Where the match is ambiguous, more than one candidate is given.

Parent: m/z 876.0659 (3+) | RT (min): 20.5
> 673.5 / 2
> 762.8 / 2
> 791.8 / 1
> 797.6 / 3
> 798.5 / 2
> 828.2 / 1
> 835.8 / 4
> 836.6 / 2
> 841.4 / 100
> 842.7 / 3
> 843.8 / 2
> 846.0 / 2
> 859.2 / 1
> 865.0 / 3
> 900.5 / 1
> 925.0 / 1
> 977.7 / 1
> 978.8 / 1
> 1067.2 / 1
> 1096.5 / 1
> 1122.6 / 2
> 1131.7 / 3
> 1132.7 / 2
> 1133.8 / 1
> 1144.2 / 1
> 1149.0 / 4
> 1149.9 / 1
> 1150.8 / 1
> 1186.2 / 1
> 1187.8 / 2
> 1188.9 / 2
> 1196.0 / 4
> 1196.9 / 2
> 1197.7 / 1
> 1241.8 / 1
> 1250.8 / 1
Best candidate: unknown

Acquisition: The biological material was derived from Staphylococcus aureus. Conditions of this sample: genotype: srtA deletion; treatment: albumin bait; extract: albumin pull-down. Protease used: trypsin. Note that the data were acquired on LTQ Orbitrap Elite with CID fragmentation. Fragment m/z values are accurate only to about 0.5.